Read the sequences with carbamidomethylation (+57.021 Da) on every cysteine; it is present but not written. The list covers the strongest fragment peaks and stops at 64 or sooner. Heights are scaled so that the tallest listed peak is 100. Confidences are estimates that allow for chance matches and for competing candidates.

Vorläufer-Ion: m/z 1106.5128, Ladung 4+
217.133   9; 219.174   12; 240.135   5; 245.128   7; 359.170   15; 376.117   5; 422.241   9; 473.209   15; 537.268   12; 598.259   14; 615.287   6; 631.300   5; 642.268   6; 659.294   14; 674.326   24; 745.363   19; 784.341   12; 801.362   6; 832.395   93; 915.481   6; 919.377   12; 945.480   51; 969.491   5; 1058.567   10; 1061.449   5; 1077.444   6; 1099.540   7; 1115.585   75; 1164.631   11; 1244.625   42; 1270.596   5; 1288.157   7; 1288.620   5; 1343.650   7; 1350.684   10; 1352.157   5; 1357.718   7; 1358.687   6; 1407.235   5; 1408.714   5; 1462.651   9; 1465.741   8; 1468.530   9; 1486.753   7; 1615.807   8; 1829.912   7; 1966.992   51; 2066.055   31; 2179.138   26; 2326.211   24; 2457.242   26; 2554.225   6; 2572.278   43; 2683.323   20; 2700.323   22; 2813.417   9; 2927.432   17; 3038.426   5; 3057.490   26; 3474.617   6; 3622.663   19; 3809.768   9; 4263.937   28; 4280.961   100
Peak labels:
  217.133 internal PF-CO
  240.135 b_3+
  245.128 internal PF
  359.170 internal PFN
  422.241 y_3+
  537.268 y_4+
  598.259 b_6-NH3+
  615.287 b_6+
  659.294 internal PFNNW
  674.326 y_5+
  745.363 y_6+
  784.341 b_7-NH3+
  801.362 b_7+
  832.395 y_7+
  915.481 y_16++
  945.480 y_8+
  1058.567 y_9+
  1061.449 b_9+
  1115.585 y_10+
  1244.625 y_11+
  1350.684 y_23++
  1357.718 y_12+
  1486.753 y_13+
  1615.807 y_14+
  1829.912 y_16+
  1966.992 y_17+
  2066.055 y_18+
  2179.138 y_19+
  2326.211 y_20+
  2457.242 y_21+
  2572.278 y_22+
  2683.323 y_23-NH3+
  2700.323 y_23+
  2813.417 y_24+
  3057.490 y_26+
  3474.617 y_30-NH3+
  3622.663 y_31+
  4263.937 y_36-NH3+
  4280.961 y_36+
Leading candidate: AAPFNNWMESAM[+15.9949]EDLQDMFIVHTIEEIEGLISAHDQFK - 60%; AAPFNNWM[+15.9949]ESAMEDLQDMFIVHTIEEIEGLISAHDQFK - 35%
The doubt is over which residue is modified.
Source protein: Alpha-actinin-4 (ACTN4, O43707)
Residues: 537-574
Organism: Homo sapiens

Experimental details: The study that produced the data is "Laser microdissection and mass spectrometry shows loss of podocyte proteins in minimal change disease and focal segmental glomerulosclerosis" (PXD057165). The sample was prepared from Homo sapiens. Experimental condition: material: kidney glomeruli (laser-microdissected, FFPE biopsy); clinical group: membranous nephropathy. The enzyme used for digestion was trypsin. Measured on Q Exactive.